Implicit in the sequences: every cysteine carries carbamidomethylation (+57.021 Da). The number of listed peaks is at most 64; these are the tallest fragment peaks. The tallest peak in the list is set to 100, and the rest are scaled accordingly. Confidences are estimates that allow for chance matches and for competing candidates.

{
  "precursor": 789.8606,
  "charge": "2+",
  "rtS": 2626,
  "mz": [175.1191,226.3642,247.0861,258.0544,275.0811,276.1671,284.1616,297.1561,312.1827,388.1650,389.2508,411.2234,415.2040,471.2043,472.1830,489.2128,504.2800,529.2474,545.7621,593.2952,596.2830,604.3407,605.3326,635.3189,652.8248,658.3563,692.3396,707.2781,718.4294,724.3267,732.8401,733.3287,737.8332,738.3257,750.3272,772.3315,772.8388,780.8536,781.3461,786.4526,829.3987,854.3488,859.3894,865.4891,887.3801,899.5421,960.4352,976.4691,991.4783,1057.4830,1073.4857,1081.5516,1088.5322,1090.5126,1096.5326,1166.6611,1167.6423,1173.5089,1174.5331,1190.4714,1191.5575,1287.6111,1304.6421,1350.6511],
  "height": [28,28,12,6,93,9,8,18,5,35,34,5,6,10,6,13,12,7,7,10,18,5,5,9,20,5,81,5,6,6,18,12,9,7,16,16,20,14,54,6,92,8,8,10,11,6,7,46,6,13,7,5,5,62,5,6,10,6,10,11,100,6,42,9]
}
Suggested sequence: NCLTNFHGMDLTR, 0.99
PTMs: only the fixed ones
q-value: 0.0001
Protein: Small ribosomal subunit protein eS1 (RPS3A, P61247)
Residues: 95-107
Assigned peaks: y1 at 175.1191; y2 at 276.1671; y3 at 389.2508; y4 at 504.2800; y5 at 635.3189; y6 at 692.3396; y7 at 829.3987; y7^2+ at 415.2040; y8 at 976.4691; y9 at 1090.5126; y9^2+ at 545.7621; y10 at 1191.5575; y10^2+ at 596.2830; y11 at 1304.6421; y11^2+ at 652.8248; y12^2+ at 732.8401; b2 at 275.0811; b3 at 388.1650; b4 at 489.2128; b6 at 750.3272; b7 at 887.3801; b10 at 1190.4714; y9-17 at 1073.4857; y10-17 at 1174.5331; y11-17 at 1287.6111; y12-17^2+ at 724.3267; b2-17 at 258.0544; b4-18 at 471.2043; b4-17 at 472.1830; a2 at 247.0861; a7 at 859.3894; precursor-18^2+ at 780.8536; precursor-17^2+ at 781.3461

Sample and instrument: Sample: Homo sapiens. The study tests whether a molecular glue-based PROTAC (CV2a), linking a 14-3-3/ERα stabilizer to a VHL ligand, stabilizes the 14-3-3/ERα complex in cells. MCF7 cells were treated with vehicle (DMSO) or 10 µM CV2a for 6 or 24 h, and endogenous 14-3-3 was immunoprecipitated and its interactors were profiled by label-free LC-MS/MS. Conditions of this sample: strain: MCF7; material: cells; extract: pan-14-3-3 immunoprecipitation. The sample was digested using trypsin. MS/MS on Orbitrap Exploris 480, fragmentation by HCD.